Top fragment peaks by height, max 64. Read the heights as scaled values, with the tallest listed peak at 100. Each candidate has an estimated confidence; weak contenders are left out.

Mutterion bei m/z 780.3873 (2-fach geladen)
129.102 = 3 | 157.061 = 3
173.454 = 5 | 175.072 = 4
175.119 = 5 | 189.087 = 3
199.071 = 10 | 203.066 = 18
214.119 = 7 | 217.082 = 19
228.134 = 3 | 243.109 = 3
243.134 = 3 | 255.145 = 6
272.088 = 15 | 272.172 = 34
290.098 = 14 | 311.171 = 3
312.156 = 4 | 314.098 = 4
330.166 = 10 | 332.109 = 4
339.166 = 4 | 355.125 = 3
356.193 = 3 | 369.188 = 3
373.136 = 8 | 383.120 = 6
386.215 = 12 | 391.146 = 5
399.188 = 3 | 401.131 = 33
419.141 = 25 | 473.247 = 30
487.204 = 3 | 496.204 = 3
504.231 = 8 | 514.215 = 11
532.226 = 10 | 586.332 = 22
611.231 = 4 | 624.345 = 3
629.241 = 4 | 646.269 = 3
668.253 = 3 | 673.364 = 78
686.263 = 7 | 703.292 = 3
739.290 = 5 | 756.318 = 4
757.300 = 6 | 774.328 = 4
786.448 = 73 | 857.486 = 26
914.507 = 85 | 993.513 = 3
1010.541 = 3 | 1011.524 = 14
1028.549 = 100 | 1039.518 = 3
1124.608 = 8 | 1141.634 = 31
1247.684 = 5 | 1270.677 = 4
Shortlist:
1. SDSELNGALSLSNPR (confident, 99%)
PTMs: none
Precursor mass error: +0.9 ppm
From protein: Outer membrane protein assembly factor BamA (SMUL_0310, A0AA86E1C2)
Position in protein: 457-471
Protein's organism: Sulfurospirillum multivorans
Measured neutral mass: 1558.760 Da
Marked peaks:
1028.549: y10
914.507: y9
673.364: y6
786.448: y7
272.172: y2
401.131: b4-18
1141.634: y11
473.247: y4
857.486: y8
419.141: b4
586.332: y5
217.082: internal SE
203.066: b2
272.088: b3-18
290.098: b3
1011.524: y10-17
386.215: y3
514.215: b5-18
330.166: internal SEL
532.226: b5
199.071: internal SE-18
504.231: a5
1124.608: y11-17
686.263: b7-17
255.145: y2-17
757.300: b8-17
391.146: a4
175.119: y1
774.328: b8
314.098: internal DSE-18
756.318: b8-18
629.241: b6-17
1270.677: y12
332.109: internal DSE
312.156: internal SEL-18
175.072: a2
703.292: b7
189.087: internal SE-28
243.109: internal NGA
369.188: y3-17
356.193: internal LNGA
228.134: internal LN
1010.541: y10-18
646.269: b6
243.134: internal EL

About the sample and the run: Organisms in this study: Sulfurospirillum multivorans and Sulfurospirillum cavolei NBRC 109482. Sample details: material: cells; extract: crude extract, short SDS gel cleanup. Enzyme used for proteolysis: trypsin. Spectra from Orbitrap Fusion, fragmentation method HCD.